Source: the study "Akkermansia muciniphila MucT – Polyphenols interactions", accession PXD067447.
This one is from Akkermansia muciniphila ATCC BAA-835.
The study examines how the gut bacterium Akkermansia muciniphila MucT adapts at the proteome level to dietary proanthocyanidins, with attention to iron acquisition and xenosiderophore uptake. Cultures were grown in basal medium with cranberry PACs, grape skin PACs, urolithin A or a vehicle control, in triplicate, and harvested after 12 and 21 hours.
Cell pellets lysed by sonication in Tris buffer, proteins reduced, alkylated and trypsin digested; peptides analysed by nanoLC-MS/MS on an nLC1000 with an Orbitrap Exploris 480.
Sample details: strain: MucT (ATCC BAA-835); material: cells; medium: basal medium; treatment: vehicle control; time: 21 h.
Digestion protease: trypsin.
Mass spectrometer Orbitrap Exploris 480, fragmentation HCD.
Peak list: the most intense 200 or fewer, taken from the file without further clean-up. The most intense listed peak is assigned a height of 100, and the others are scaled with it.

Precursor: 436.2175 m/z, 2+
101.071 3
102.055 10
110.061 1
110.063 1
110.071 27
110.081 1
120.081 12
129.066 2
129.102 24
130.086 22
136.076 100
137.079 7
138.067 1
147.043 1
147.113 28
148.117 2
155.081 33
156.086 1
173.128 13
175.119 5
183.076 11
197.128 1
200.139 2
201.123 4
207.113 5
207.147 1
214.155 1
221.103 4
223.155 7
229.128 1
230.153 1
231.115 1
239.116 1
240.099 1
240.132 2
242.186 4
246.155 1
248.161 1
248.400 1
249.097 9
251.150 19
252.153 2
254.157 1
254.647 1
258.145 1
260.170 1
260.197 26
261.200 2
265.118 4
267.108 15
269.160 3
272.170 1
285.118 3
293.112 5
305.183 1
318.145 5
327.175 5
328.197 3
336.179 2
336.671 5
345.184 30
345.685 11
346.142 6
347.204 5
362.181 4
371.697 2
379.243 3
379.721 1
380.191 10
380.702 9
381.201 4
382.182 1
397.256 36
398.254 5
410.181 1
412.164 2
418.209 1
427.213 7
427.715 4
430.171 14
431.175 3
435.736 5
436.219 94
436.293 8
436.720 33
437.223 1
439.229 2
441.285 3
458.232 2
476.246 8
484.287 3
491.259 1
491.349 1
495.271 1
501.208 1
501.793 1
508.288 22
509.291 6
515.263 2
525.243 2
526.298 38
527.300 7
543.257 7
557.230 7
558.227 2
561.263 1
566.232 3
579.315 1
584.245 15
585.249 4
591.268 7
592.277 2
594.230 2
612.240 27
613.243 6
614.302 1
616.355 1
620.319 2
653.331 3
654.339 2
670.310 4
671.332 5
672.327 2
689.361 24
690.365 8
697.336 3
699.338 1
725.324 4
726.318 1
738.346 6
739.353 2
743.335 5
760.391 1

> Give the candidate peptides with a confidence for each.
(pyro)-QAYEHLK
Conf.: 0.99

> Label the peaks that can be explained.
| m/z | ion |
|---|---|
| 101.071 | immonium Q |
| 102.055 | immonium E |
| 110.071 | immonium H |
| 129.102 | y1-H2O |
| 130.086 | y1-NH3 |
| 136.076 | immonium Y |
| 137.079 | immonium Y M+1 |
| 147.113 | y1 |
| 148.117 | y1 M+1 |
| 155.081 | a2 |
| 156.086 | a2 M+1 |
| 183.076 | b2 |
| 223.155 | HL-CO internal |
| 239.116 | EH-CO internal |
| 242.186 | y2-H2O |
| 249.097 | EH-H2O internal |
| 251.150 | HL internal |
| 252.153 | HL internal M+1 |
| 254.647 | y4-H2O^2+ |
| 260.197 | y2 |
| 261.200 | y2 M+1 |
| 265.118 | YE-CO internal |
| 267.108 | EH internal |
| 293.112 | YE internal |
| 318.145 | a3 |
| 336.179 | y5-H2O^2+ |
| 336.671 | y5-NH3^2+ |
| 345.184 | y5^2+ |
| 345.685 | y5^2+ M+1 |
| 346.142 | b3 |
| 362.181 | EHL-H2O internal |
| 371.697 | y6-H2O^2+ |
| 379.243 | y3-H2O |
| 380.191 | EHL internal |
| 380.702 | y6^2+ |
| 381.201 | y6^2+ M+1 |
| 397.256 | y3 |
| 412.164 | YEH-H2O internal |
| 427.213 | prec-H2O^2+ |
| 427.715 | prec-H2O^2+ M+1 |
| 430.171 | YEH internal |
| 431.175 | YEH internal M+1 |
| 436.219 | prec^2+ |
| 436.720 | prec^2+ M+1 |
| 437.223 | prec^2+ M+2 |
| 501.208 | AYEH internal |
| 508.288 | y4-H2O |
| 509.291 | y4-H2O M+1 |
| 526.298 | y4 |
| 527.300 | y4 M+1 |
| 543.257 | YEHL internal |
| 584.245 | a5 |
| 585.249 | a5 M+1 |
| 594.230 | b5-H2O |
| 612.240 | b5 |
| 613.243 | b5 M+1 |
| 689.361 | y5 |
| 690.365 | y5 M+1 |
| 725.324 | b6 |
| 760.391 | y6 |

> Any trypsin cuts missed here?
None were missed.

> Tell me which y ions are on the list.
y1, y2, y3, y4, y5 and y6.